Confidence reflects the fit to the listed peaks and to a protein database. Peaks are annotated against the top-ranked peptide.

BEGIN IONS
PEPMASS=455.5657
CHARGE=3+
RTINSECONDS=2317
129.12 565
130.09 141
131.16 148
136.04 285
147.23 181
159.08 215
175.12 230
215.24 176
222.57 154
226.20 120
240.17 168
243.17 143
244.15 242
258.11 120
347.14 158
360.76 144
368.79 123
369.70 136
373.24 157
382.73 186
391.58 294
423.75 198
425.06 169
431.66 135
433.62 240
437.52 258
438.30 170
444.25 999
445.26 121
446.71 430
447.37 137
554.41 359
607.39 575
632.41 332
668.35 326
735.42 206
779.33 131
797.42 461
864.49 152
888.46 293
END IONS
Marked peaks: 131.16 a2, 136.04 immonium Y, 159.08 b2, 175.12 y1, 240.17 b3-H2O, 258.11 b3, 347.14 y3, 423.75 y7-H2O++, 444.25 y4, 445.26 y4 isotope, 554.41 y9++, 607.39 y5, 632.41 y11++, 735.42 y6, 864.49 y7
Peptide: TGVNEEKYPTAR [near certain, 99%]
Modified residues: none
Elemental formula: C58H93N17O21
Monoisotopic mass: 1363.6732 Da
Explained intensity: 44%
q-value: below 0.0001
Protein match: UvsX protein (SPN3US_0216, G5DEV9)

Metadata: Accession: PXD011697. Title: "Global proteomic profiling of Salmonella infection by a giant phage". The specimen is from Salmonella phage SPN3US. Experimental condition: material: cells; medium: M9CA medium with glucose. Proteolytic enzyme: trypsin. MS used: Orbitrap Fusion Lumos. The fragment scans are low resolution (about ±0.5 m/z).